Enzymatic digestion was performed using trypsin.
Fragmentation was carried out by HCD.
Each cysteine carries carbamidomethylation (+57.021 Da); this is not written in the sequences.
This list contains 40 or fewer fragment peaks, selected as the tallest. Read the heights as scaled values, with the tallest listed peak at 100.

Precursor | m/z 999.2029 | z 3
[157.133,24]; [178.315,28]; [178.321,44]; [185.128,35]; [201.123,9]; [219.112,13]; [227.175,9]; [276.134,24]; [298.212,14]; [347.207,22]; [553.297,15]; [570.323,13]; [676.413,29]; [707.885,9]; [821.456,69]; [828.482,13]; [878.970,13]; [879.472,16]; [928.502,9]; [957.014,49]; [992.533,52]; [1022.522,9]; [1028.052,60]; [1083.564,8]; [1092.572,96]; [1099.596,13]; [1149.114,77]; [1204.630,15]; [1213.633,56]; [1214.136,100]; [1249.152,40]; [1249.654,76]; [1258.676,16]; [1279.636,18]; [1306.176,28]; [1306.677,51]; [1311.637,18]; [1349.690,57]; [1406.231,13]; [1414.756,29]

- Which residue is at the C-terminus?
  R, that is, arginine.

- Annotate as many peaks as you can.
    676.413 y6
  1258.676 y11
  707.885 y12^2
  821.456 y15^2
  878.970 y16^2
  928.502 y17^2
  957.014 y18^2
  992.533 y19^2
  1028.052 y20^2
  1092.572 y21^2
  1149.114 y22^2
  1213.633 y23^2
  1249.152 y24^2
  1306.176 y25^2
  1349.690 y26^2
  1406.231 y27^2
  185.128 b2
  298.212 b3
  570.323 b6
  1083.564 b11
  1204.630 y23-H2O^2
  553.297 b6-NH3
  157.133 a2
  201.123 internal LS
  219.112 internal AF
  227.175 internal LL
  879.472 y16^2 M+1
  1214.136 y23^2 M+1
  1249.654 y24^2 M+1
  1306.677 y25^2 M+1

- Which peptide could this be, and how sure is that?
  #1 ALLSNAEIEAAGVDGGLRPEQLDLAAFVR	secure, 99%

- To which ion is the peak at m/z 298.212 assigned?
  m/z 298.212 corresponds to b3, i.e. the first 3 residues (ALL), charge 1+.

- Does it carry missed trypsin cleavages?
  None were missed.